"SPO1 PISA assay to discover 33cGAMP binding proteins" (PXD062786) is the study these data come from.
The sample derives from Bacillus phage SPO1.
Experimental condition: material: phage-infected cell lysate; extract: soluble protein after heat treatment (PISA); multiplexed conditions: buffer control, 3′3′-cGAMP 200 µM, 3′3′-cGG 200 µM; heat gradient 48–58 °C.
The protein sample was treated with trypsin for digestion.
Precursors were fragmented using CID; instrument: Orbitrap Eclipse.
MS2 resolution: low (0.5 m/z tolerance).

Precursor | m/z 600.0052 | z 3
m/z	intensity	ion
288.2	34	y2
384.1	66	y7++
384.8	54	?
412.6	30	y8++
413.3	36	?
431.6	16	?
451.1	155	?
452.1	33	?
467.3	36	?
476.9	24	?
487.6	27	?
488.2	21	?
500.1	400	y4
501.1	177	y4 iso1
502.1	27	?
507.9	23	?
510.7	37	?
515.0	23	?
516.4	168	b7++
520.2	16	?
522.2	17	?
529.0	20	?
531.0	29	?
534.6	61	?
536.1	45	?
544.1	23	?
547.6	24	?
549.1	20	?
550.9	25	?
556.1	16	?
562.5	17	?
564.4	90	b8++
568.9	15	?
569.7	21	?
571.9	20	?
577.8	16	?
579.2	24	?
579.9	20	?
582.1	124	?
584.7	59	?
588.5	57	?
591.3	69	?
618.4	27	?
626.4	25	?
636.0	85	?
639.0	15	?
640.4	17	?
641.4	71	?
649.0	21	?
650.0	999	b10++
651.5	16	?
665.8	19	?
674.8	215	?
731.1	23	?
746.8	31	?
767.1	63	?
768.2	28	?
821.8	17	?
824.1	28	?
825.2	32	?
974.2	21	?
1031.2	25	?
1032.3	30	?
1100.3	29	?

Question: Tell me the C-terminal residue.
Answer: The residue is arginine (R).

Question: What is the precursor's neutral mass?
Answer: With 1.00728 as the proton mass, (m/z − 1.00728) × 3 = 1796.994 Da.

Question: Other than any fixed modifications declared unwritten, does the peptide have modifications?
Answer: Yes. On the peptide: a TMTpro tag on the N-terminus.

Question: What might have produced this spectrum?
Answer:
  (+304.21)-IIAEDQGPGIPDIR (prob. 0.99)

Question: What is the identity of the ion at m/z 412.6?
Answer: m/z 412.6 corresponds to y8++, i.e. the last 8 residues (GPGIPDIR), charge 2+.

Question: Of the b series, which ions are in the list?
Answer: b7, b8 and b10.

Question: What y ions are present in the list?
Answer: y2, y4, y7 and y8.

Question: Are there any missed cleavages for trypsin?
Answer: No site was missed.